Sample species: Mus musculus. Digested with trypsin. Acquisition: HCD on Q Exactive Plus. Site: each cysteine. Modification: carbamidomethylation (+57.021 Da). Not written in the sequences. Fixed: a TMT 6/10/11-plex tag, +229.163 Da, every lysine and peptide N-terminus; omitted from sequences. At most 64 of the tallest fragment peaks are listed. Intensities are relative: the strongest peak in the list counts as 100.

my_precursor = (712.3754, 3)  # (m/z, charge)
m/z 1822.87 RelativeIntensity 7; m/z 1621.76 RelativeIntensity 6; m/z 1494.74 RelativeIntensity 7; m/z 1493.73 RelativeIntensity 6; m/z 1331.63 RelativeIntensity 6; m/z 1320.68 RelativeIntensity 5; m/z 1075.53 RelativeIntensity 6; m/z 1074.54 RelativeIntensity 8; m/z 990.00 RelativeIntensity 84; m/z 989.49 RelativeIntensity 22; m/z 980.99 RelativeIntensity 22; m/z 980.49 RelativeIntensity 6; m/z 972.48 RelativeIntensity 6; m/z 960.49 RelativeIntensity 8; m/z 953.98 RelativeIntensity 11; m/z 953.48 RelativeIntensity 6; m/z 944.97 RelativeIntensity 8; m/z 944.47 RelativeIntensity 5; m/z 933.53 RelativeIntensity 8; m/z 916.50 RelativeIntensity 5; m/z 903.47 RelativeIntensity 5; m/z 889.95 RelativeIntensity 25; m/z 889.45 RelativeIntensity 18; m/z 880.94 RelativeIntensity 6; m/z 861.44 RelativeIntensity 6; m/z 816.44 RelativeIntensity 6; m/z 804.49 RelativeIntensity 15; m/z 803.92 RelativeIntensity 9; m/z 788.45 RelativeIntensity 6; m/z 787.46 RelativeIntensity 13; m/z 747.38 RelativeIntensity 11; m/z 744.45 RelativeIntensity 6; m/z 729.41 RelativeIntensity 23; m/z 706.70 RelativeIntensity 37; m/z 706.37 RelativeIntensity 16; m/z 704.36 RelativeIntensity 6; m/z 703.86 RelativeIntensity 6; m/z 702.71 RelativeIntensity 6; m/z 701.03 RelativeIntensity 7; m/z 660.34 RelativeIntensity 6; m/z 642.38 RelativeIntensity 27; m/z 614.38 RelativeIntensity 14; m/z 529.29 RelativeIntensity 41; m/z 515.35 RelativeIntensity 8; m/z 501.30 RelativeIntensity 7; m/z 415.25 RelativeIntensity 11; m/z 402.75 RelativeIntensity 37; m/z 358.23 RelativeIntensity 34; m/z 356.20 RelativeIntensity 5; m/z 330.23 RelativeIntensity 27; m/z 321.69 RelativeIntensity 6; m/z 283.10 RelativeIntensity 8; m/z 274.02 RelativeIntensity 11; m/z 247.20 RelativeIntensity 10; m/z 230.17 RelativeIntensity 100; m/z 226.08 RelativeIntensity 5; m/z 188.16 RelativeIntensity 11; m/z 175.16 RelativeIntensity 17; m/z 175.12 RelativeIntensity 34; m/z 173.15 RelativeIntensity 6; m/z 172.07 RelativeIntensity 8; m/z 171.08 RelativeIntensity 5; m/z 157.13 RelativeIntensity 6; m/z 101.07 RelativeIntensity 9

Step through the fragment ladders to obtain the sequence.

The precursor m/z of 712.3754 at charge 3+ translates to a neutral mass of 2134.104 Da.

y series | from C-terminus | start H2O + H+ (19.018):
y1 175.12: +156.10 = R
y 804.49: +629.37 = an unread stretch
y 933.53: +129.04 = E
y 1493.73: +560.20 = an unread stretch
MH+ minus the last y ion: 641.38 = an unread stretch

b series | from N-terminus | start H+ (1.007):
b1 358.23: +357.22 = Q with the terminal +229.16
b2 415.25: +57.02 = G
b3 529.29: +114.04 = N
b4 642.38: +113.09 = L/I
b5 729.41: +87.03 = S
b6 816.44: +87.03 = S
b7 903.47: +87.03 = S
b8 960.49: +57.02 = G
b9 1074.54: +114.05 = N
b11 1331.63: +257.09 = a gap consistent with C(+57.02) + P, or E + Q

The complement of y 933.53 lies 128.05 from b 1074.54: Q

From these steps alone: QGNLSSSGNQE<629.37>R. L stands for leucine or isoleucine, which have the same mass.

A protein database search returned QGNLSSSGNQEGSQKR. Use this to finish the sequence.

- GSQK[+229.1629]: calculated 629.370, observed 629.37
Calculated mass 2134.113 Da; observed 2134.104 Da.

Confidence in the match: 99%
Assigned peaks: 101.07: Imm-Q, 172.07: int(GN), 175.12: y1, 230.17: intact tag, 330.23: a1, 358.23: b1, 402.75: y5(2+), 415.25: b2, 501.30: a3, 515.35: y2-17, 529.29: b3, 614.38: a4, 642.38: b4, 660.34: y10(2+), 703.86: y11(2+), 704.36: y11(2+) M+1, 706.37: parent-18(3+), 706.70: parent-17(3+), 729.41: b5, 747.38: y12(2+), 787.46: y5-17, 803.92: y13(2+), 804.49: y5, 816.44: b6, 880.94: y15-17(2+), 889.45: y15(2+), 889.95: y15(2+) M+1, 903.47: b7, 916.50: y6-17, 933.53: y6, 960.49: b8, 1074.54: b9, 1331.63: b11, 1493.73: y12, 1494.74: y12 M+1